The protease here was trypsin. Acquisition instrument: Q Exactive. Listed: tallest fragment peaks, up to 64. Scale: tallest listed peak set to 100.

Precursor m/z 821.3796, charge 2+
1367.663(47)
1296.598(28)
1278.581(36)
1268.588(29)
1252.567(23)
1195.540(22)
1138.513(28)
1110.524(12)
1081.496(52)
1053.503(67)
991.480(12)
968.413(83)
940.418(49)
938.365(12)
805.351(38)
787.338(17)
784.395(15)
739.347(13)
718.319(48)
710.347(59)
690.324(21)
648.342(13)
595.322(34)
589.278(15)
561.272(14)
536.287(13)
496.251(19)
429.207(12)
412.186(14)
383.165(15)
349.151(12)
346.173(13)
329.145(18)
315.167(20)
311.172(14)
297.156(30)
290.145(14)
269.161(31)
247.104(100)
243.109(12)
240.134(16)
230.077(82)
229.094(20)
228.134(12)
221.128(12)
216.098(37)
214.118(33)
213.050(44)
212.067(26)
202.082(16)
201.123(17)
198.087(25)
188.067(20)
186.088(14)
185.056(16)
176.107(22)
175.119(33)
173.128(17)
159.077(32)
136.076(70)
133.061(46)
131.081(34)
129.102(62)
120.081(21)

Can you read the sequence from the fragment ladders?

A precursor at m/z 821.3796 with charge 2+ means a neutral mass of 1640.745 Da.

y series, C-terminal end first, starting from the mass of water plus a proton (19.018):
y1 133.061: +114.043 = N
y2 247.104: +114.043 = N
y3 346.173: +99.069 = V
Spacing between the final y ion and MH+: 1295.58 = residues left unassigned

b series, N-terminal residue first, counted from a proton (1.007):
b ion 589.278: +588.271 = residues left unassigned
b ion 718.319: +129.041 = E
b ion 805.351: +87.032 = S
b ion 968.413: +163.062 = Y
b ion 1081.496: +113.083 = L/I
b ion 1138.513: +57.017 = G
b ion 1195.540: +57.027 = G
b ion 1296.598: +101.058 = T
The whole peptide (MH+ - H2O) lies 327.14 above the last b ion, matching residues left unassigned

Sequence with mass gaps: [588.271]ESYLGGTVNN. Any L could be I.

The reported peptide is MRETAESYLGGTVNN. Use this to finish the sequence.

588.271 = MRETA (calculated 588.269)
The peptide's calculated mass is 1640.746 Da.

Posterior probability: 0.99
Fragment assignments:
* 247.104 = y_2+
* 968.413 = b_8+
* 230.077 = y_2-NH3+
* 136.076 = imm Y
* 1053.503 = a_9+
* 1081.496 = b_9+
* 940.418 = a_8+
* 718.319 = b_6+
* 133.061 = y_1+
* 805.351 = b_7+
* 216.098 = int. GGT
* 1278.581 = b_12-H2O+
* 131.081 = int. GT-CO
* 214.118 = int. VN
* 159.077 = int. GT
* 297.156 = int. TVN-H2O
* 1268.588 = a_12+
* 1138.513 = b_10+
* 1296.598 = b_12+
* 198.087 = int. GGT-H2O
* 1195.540 = b_11+
* 690.324 = a_6+
* 315.167 = int. TVN
* 229.094 = y_2-H2O+
* 329.145 = y_3-NH3+
* 173.128 = int. TV-CO
* 201.123 = int. TV
* 787.338 = b_7-H2O+
* 589.278 = b_5+
* 346.173 = y_3+
* 228.134 = int. LGG
* 1110.524 = a_10+
* 429.207 = y_4-H2O+